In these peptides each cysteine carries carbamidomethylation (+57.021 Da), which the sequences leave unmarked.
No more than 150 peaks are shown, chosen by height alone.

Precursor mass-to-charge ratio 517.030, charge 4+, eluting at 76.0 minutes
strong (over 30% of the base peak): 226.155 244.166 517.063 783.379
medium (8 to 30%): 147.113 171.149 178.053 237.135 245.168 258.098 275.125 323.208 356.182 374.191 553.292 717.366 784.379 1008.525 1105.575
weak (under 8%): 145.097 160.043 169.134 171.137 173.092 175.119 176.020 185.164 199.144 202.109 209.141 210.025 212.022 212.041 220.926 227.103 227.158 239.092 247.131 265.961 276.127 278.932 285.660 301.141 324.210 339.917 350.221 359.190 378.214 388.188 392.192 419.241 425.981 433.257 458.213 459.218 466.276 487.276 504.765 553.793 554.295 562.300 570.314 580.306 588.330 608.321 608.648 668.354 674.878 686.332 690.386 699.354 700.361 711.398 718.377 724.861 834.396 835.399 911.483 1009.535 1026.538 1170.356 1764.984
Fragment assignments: 147.113: y1 +K, 244.166: y2 +P, 359.190: y3 +D, 1026.538: y8, 674.878: y11 2+ +PPK, 275.125: b2 +HH, 374.191: b3 +V, 487.276: b4 +L, 588.330: b5 +T, 717.366: b6 +E, 911.483: b8 +PP, 226.155: y2-H2O, 1008.525: y8-H2O, 504.765: y8-H2O 2+, 356.182: b3-H2O, 570.314: b5-H2O, 285.660: b5-H2O 2+, 699.354: b6-H2O, 247.131: a2, 209.141: internal-HV-CO, 227.103: internal-EP, 237.135: internal-HV, 323.208: internal-PPK, 350.221: internal-HVL, 458.213: internal-WRD, 668.354: internal-PVEWR, 783.379: internal-PVEWRD, 227.158: y2-H2O M+1, 245.168: y2 M+1, 276.127: b2 M+1, 324.210: internal-PPK M+1, 459.218: internal-WRD M+1, 700.361: b6-H2O M+1, 784.379: internal-PVEWRD M+1, 1009.535: y8-H2O M+1
Interpretation: HHVLTEPPKPVEWRDPK [99%]
Modifications: none | Theoretical neutral mass: 2064.0905 Da | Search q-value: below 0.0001 | Species: Leishmania tarentolae | Order not fixed by the main ion series: P10-R14

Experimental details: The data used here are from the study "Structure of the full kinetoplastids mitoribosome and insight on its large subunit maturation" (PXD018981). Species in the dataset: Leishmania tarentolae and Trypanosoma cruzi cruzi. Proteins were cut into peptides with trypsin. The mass spectrometer used was Q Exactive, with HCD as the fragmentation method.